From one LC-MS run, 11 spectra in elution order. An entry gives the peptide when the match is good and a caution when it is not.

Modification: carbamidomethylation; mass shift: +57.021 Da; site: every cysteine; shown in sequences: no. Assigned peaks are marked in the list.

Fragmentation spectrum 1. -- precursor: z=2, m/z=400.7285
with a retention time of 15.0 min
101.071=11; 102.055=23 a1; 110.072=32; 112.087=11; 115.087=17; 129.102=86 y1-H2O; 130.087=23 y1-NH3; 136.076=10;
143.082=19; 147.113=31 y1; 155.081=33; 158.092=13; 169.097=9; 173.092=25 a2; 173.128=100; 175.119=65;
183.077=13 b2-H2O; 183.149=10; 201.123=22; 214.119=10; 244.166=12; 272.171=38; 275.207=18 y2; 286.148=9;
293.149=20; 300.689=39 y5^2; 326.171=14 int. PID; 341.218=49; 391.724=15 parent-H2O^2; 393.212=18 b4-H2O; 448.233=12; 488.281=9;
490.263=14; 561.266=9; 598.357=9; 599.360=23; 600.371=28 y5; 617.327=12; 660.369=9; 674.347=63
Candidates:
#1 EAPIDKK, 0.95

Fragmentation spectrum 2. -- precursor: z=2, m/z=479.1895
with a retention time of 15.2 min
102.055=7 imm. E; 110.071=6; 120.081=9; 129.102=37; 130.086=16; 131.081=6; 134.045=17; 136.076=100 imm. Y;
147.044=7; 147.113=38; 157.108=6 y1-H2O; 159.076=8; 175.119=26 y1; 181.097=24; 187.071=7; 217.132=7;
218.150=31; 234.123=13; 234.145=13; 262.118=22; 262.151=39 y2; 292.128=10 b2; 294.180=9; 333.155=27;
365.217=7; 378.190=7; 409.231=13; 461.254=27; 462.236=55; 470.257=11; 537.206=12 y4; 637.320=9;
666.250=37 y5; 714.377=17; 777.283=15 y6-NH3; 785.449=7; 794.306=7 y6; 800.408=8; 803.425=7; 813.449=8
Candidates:
#1 YQECDSR, 0.99

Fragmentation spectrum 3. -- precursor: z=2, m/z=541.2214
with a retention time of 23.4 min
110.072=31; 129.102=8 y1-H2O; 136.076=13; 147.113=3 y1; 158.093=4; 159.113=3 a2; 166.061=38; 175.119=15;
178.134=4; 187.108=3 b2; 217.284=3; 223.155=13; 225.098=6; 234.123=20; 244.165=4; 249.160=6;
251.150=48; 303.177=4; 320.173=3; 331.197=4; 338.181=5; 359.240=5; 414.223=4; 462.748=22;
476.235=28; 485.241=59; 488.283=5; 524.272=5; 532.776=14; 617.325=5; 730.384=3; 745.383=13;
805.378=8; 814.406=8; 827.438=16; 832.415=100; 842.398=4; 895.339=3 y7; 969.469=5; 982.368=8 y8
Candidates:
#1 VSEDDEMEK, 0.90

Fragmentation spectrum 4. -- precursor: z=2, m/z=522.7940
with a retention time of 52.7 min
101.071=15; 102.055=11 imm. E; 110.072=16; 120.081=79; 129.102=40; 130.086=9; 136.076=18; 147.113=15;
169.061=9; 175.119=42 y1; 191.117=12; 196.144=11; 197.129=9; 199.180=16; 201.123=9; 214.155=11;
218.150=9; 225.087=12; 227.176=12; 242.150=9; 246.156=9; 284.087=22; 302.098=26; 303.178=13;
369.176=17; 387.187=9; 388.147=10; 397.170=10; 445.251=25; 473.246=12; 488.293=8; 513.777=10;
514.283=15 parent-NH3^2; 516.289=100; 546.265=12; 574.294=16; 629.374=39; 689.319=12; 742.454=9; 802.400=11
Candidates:
#1 RLDATALER, 0.60
#2 TSNLAAPKSR, 0.10
Another sequence also explains some of the peaks.
Further peaks fit a co-eluting peptide: EGDLIAAQAR (2+, m/z 522.28): y2 at 246.16; b3 at 302.10; y4 at 445.25; y5 at 516.29; y6 at 629.37; y7 at 742.45

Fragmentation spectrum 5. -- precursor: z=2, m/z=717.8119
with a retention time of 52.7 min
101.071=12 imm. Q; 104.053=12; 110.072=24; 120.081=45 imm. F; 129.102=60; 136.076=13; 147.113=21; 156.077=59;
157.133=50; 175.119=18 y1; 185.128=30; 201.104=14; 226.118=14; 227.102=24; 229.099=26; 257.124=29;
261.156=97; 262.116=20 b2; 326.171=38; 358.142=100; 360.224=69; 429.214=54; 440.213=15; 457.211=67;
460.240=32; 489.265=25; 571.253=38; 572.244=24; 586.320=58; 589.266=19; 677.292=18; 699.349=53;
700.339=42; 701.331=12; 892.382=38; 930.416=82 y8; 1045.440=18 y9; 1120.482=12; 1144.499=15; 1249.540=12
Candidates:
#1 FNQDPEAVDEDR, 0.90

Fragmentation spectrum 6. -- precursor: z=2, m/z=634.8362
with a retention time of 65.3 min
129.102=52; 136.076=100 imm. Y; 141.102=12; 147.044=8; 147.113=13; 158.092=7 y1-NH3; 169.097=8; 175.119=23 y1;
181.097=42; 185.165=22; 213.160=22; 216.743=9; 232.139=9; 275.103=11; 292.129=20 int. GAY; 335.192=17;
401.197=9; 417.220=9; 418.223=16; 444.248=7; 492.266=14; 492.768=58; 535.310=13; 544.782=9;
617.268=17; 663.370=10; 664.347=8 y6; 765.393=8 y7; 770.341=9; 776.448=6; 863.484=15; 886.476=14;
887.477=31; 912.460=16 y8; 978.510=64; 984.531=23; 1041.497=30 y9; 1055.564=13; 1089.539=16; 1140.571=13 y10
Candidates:
#1 KVEFTTGAYPR, 0.99

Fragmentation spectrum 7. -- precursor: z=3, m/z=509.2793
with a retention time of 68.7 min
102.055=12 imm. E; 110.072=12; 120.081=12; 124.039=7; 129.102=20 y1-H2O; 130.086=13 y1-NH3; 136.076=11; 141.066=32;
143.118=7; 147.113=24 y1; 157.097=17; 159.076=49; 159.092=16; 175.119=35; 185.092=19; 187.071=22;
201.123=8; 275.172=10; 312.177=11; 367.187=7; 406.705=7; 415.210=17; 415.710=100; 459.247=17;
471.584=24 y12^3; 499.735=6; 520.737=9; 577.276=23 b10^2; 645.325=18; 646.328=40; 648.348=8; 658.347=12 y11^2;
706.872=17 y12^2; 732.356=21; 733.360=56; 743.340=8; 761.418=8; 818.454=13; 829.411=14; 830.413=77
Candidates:
#1 IPQDRPTSEELLK, 0.90
Further peaks fit a co-eluting peptide: GEPSWFHR (2+, m/z 508.24): y1 at 175.12; b2 at 187.07; y2 at 312.18; y3 at 459.25; y4 at 645.33; y5 at 732.36; y6 at 829.41

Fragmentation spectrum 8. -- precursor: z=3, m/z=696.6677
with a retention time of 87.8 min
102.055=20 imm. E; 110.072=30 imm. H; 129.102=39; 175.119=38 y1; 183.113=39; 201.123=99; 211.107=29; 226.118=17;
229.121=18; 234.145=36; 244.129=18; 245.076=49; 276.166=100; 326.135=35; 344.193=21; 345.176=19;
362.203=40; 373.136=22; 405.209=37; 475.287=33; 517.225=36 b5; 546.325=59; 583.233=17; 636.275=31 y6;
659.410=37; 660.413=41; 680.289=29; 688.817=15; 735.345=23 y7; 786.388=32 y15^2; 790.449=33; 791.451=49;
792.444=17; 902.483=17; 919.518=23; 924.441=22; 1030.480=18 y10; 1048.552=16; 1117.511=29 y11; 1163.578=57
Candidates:
#1 SADKDPMLLSGTHVMEGSGR, 0.90
Further peaks fit a co-eluting peptide: EVDEQMLAIQSK (2+, m/z 695.85): y2 at 234.15; y3 at 362.20; y4 at 475.29; y5 at 546.33; y6 at 659.41; y7 at 790.45

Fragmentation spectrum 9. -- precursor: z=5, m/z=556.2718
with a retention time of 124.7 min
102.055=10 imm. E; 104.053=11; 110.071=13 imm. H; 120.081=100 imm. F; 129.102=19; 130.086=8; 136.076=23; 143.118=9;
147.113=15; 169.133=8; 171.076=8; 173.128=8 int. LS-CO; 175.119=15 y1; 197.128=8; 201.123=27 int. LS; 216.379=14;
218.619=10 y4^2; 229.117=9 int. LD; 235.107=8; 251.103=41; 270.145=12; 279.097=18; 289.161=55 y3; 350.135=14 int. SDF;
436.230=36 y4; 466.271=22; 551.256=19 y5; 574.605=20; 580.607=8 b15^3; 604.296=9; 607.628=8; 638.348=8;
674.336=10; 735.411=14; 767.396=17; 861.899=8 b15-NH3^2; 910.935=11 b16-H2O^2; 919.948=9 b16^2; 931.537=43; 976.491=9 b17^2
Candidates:
#1 FVRPSADEFHLDHTSVLSTSDFGGR, 0.90

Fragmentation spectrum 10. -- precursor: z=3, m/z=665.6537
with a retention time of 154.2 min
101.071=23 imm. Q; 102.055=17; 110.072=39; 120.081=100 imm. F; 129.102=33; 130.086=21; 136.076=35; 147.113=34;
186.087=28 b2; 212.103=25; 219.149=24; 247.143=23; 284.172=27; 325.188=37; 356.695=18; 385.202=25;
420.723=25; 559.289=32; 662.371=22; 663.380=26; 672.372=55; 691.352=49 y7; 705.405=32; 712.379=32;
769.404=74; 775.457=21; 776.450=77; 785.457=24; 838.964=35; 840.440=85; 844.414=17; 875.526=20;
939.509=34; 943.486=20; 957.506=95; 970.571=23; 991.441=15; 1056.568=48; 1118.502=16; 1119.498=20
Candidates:
#1 GQMLGLGNPSFSDPFTGGGR, 0.60
#2 PKNLMQTLM(ox)EDYETHK isolated at M+1, 0.05
Another sequence also explains some of the peaks.
Further peaks fit a co-eluting peptide: IPNIYAIGDVVAGPM(ox)LAHK (3+, m/z 665.70): y1 at 147.11; y2 at 284.17; b3 at 325.19; b6 at 672.37; y6 at 712.38; y7 at 769.40; b7 at 785.46; y8 at 840.44; y9 at 939.51; b9 at 957.51; b10 at 1056.57

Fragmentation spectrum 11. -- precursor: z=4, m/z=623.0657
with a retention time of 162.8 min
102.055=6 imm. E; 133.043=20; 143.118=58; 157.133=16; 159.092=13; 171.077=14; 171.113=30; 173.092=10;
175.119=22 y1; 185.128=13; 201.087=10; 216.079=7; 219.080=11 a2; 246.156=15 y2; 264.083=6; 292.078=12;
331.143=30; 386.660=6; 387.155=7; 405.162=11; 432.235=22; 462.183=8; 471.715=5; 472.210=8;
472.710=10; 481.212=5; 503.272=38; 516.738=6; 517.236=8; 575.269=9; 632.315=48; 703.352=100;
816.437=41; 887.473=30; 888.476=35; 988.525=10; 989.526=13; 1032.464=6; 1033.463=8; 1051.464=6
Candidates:
#1 DMTSEQLDEILKNHTEIVFAR, 0.60
Further peaks fit a co-eluting peptide: AVCMLSNTTAIAEAWAR (3+, m/z 622.31): b2 at 171.11; b3 at 331.14; y3 at 432.24; b4 at 462.18; y4 at 503.27; b5 at 575.27; y5 at 632.32; y6 at 703.35; y7 at 816.44; y8 at 887.47; y9 at 988.53

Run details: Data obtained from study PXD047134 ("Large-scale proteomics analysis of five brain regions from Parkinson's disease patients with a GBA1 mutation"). The sample was sourced from Homo sapiens. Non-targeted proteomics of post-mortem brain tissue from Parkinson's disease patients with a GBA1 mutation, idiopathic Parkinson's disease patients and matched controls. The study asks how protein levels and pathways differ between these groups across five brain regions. Proteolysis was carried out with trypsin. Instrument: Q Exactive HF; fragmentation: HCD.